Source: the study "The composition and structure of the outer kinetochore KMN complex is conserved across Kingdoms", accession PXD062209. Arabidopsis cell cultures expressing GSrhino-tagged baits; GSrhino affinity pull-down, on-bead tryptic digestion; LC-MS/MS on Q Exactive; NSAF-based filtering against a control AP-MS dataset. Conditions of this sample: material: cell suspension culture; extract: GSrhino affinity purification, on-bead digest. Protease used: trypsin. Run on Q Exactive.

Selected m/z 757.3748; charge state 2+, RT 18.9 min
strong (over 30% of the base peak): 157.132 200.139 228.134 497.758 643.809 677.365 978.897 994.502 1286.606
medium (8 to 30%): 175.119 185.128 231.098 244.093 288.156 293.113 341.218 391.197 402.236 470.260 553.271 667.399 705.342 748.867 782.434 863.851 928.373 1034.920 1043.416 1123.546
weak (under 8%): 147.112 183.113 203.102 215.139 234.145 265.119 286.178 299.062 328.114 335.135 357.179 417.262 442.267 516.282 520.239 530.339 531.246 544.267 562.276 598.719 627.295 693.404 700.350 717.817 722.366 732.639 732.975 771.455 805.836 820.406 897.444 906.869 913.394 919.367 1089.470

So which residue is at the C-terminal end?
R = arginine.

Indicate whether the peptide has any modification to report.
None.

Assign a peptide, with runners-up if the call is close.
{"NIYEPDDHINKR": 0.99}

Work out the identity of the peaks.
175.119 [y1], 417.262 [y3], 530.339 [y4], 667.399 [y5], 782.434 [y6], 897.444 [y7], 994.502 [y8], 497.758 [y8²⁺], 1123.546 [y9], 562.276 [y9²⁺], 1286.606 [y10], 643.809 [y10²⁺], 700.350 [y11²⁺], 228.134 [b2], 391.197 [b3], 520.239 [b4], 553.271 [y9-H2O²⁺], 200.139 [a2], 748.867 [precursor-NH3²⁺], 265.119 [int YE-CO], 293.113 [int YE], 328.114 [int PDD]

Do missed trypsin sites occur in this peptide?
1 in total, after K11.

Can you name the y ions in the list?
y1, y3, y4, y5, y6, y7, y8, y9, y10 and y11.

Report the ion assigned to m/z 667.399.
m/z: 667.399 | Ion: y5 | Description: the last 5 residues (HINKR), charge 1+